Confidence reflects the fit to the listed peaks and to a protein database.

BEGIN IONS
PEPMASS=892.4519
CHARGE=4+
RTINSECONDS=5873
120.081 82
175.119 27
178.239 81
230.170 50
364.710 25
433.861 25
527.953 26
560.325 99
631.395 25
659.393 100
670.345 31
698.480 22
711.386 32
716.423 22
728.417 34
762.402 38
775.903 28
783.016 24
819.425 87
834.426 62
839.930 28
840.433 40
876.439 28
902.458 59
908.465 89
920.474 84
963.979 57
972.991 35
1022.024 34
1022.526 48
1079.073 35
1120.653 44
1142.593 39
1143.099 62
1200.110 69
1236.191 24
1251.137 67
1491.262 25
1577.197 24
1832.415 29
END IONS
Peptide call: [+229.1629]-TQTVC[+57.0215]TFTN[+0.9840]GALVQHQEWDGK[+229.1629]ESTITR (80%); alternatively [+229.1629]-TQTVC[+57.0215]TFTNGALVQ[+0.9840]HQEWDGK[+229.1629]ESTITR (15%)
Positional isomers that this scan does not fully resolve.
Measured neutral mass: 3565.778 Da
Matched peaks (first sequence):
659.393  b4
560.325  b3
908.465  y13 2+
819.425  b5
920.474  b6
120.081  imm. F
1200.110  y19 2+
1143.099  y18 2+ iso1
902.458  b6-H2O
963.979  y14-NH3 2+
230.170  tag ion
1022.526  y15 2+ iso1
1120.653  y8
840.433  y12 2+ iso1
1142.593  y18 2+
1022.024  y15 2+
711.386  y10 2+
775.903  y11 2+
839.930  y12 2+
175.119  y1
631.395  a4

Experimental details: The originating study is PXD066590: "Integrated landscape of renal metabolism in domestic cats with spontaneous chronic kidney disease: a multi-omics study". The biological material was derived from Felis catus. Conditions of this sample: material: kidney medulla. Proteins were proteolysed with trypsin. Instrument for these spectra: Orbitrap Fusion Lumos.